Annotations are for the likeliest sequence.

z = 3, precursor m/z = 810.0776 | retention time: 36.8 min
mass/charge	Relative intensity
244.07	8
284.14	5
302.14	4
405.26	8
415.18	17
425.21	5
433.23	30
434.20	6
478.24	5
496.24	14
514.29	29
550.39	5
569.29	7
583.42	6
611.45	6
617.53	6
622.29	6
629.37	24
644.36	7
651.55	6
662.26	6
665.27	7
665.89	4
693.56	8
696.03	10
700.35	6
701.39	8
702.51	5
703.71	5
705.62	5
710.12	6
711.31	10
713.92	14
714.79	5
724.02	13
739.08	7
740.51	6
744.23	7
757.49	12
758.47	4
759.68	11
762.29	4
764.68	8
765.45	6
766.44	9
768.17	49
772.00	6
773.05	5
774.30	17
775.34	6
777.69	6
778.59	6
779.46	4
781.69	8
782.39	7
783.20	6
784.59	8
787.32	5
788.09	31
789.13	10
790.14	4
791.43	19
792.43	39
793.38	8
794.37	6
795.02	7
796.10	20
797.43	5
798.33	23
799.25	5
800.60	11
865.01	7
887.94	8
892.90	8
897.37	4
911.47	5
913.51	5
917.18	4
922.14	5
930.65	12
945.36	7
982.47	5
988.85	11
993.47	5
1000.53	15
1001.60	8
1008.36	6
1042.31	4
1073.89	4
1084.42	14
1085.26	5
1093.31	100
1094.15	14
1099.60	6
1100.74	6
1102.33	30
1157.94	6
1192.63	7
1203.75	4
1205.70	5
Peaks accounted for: 244.07: y2 +PK, 569.29: y5 +PLD, 700.35: y6 +M, 913.51: y8 +NV, 1000.53: y9 +S, 1099.60: y10 +V, 724.02: y13^2+ +PIH, 759.68: y14^2+ +A, 887.94: y16^2+ +QE, 988.85: y18^2+ +SN, 1102.33: y21^2+ +GGI, 911.47: b9, 1192.63: b12 +API, 930.65: b18^2+, 1093.31: b21^2+ +PLD, 1001.60: y9 isotope
Possible peptides:
1. PQGGISNQEAPIHVSNVMPLDPK	firm
PTMs: none
Elemental formula: C105H170N30O34S
Theoretical neutral mass: 2427.2216 Da
Mass error: -4.4 ppm
Intensity explained: 24%
Bonds covered: 12 of 22
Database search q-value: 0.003
Order taken from the database: P1-Q2, G3-I5, S6-N7, Q8-E9, P11-I12, N16-V17, P19-D21, P22-K23

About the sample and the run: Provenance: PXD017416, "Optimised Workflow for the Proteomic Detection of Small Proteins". The material is from Bacillus subtilis subsp. subtilis str. 168. Experimental condition: strain: 168 trp+; material: cells (intracellular proteins); extract: Lys-C digest; method: LTQ Orbitrap Elite, CID. Fragmentation technique: CID. The fragment scans are low resolution (about ±0.5 m/z).